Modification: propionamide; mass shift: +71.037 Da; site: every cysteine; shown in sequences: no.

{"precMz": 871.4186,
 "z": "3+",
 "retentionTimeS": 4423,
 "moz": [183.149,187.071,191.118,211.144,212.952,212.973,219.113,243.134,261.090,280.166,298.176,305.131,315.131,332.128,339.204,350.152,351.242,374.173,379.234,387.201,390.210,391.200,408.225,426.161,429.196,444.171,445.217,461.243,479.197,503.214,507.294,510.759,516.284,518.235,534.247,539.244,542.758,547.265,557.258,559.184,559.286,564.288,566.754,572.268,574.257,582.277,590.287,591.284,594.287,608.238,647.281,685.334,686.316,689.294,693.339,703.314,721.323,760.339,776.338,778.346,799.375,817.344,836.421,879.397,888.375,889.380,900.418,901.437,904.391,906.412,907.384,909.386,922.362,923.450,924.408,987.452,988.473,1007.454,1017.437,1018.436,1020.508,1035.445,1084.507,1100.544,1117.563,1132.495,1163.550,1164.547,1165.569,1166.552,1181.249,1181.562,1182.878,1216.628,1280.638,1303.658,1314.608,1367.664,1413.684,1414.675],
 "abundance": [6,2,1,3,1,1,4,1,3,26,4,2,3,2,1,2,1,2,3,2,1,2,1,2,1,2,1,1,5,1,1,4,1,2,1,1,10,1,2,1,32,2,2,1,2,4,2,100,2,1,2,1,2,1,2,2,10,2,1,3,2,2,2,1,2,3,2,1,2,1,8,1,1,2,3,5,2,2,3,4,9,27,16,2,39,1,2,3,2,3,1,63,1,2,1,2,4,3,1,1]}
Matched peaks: y5 (685.334), y6 +N (799.375), y7 +T (900.418), y8 +S (987.452), y9 +P (1084.507), y9++ (542.758), y10 +P (1181.562), y10++ (591.284), y11 +V (1280.638), y12 +S (1367.664), b2 +FA (219.113), b3 +M (350.152), b4 +E (479.197), b6 +LE (721.323), b7 +G (778.346), b8 +E (907.384), b9 +Q (1035.445), b10 +P (1132.495), y7-CH4SO (836.421), y9-CH4SO (1020.508), y9-CH4SO++ (510.759), y9-NH3++ (534.247), y10-CH4SO (1117.563), y10-H2O (1163.550), y10-NH3 (1164.547), y10-CH4SO++ (559.286), y10-H2O++ (582.277), y11-CH4SO (1216.628), y12-CH4SO (1303.658), b6-H2O (703.314), b7-H2O (760.339), b8-H2O (889.380), b9-H2O (1017.437), b12-H2O (1314.608), b13-H2O (1413.684), a2 (191.118), a8 (879.397), a9 (1007.454), internal-PL-CO (183.149), internal-EG (187.071), internal-PL (211.144), internal-EL (243.134), internal-ME (261.090), internal-PLS-H2O (280.166), internal-PLS (298.176), internal-GEQ (315.131), internal-AME (332.128), internal-QPL (339.204), internal-MEL (374.173), internal-ELEG (429.196), internal-EGEQ (444.171), internal-MELE (503.214), b9-H2O isotope (1018.436), b13-H2O isotope (1414.675)
Proposed peptide: FAMELEGEQPLSVPPSTNSM[Oxidation]LYR (99%)
Modified residues: oxidation on M20
Molecular formula: C114H178N28O38S2
Theoretical neutral mass: 2611.2298 Da
Mass error: +1.6 ppm
Bonds covered: 16 of 22
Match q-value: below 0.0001
Organism: Bos taurus
Neutral mass: 2611.234 Da
Residues the ladder does not order: F1-A2, L5-E6, S19-R23

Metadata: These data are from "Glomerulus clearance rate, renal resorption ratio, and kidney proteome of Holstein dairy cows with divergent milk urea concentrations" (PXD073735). This one is from Bos taurus. Recorded for this sample: strain: German Holstein; material: kidney cortex and medulla; medium: total mixed ration, 15% crude protein. Proteins were subjected to digestion with trypsin. Run on Q Exactive HF.